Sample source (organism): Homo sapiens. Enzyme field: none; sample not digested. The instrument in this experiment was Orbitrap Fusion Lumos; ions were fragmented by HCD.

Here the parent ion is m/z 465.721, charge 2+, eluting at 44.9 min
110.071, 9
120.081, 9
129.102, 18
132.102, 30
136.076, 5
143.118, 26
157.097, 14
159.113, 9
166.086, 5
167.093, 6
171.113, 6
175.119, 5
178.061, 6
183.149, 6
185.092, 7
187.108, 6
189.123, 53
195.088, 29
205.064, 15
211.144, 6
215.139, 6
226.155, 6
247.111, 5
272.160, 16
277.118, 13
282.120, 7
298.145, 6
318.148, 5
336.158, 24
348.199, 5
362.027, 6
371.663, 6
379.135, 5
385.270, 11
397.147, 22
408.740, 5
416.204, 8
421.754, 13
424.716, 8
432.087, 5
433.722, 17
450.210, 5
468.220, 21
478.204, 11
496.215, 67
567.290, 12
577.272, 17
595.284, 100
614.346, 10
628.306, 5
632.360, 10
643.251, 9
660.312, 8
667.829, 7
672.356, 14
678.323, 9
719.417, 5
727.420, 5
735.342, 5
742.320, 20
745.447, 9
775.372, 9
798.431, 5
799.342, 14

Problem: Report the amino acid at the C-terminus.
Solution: L/I (leucine or isoleucine).

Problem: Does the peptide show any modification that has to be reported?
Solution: Yes. To be listed: oxidation on M7.

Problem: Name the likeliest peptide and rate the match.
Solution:
1) GHSDVVM[+15.9949]GL	very strong

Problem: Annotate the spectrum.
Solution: 110.071 = immonium H; 132.102 = y1; 167.093 = a2; 171.113 = y2-H2O; 189.123 = y2; 195.088 = b2; 205.064 = int(M[+15.9949]G); 247.111 = int(VM[+15.9949]); 272.160 = y3-CH4SO; 282.120 = b3; 298.145 = b6++; 318.148 = y3-H2O; 336.158 = y3; 371.663 = b7++; 379.135 = b4-H2O; 397.147 = b4; 433.722 = parent-CH4SO++; 468.220 = a5; 478.204 = b5-H2O; 496.215 = b5; 567.290 = a6; 577.272 = b6-H2O; 595.284 = b6; 672.356 = y7-CH4SO; 678.323 = b7-CH4SO; 735.342 = b8-CH4SO; 742.320 = b7; 799.342 = b8

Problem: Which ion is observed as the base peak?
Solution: The signal at m/z 595.284 corresponds to b6, namely the first 6 residues (GHSDVV), charge 1+.

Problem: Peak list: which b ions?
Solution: b2, b3, b4, b5, b6, b7 and b8.

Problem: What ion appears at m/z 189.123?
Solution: The ion at m/z 189.123 is y2, corresponding to the last 2 residues (GL), charge 1+.

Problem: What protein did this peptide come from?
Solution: Cystathionine gamma-lyase (CTH, P32929), residues 216 to 224.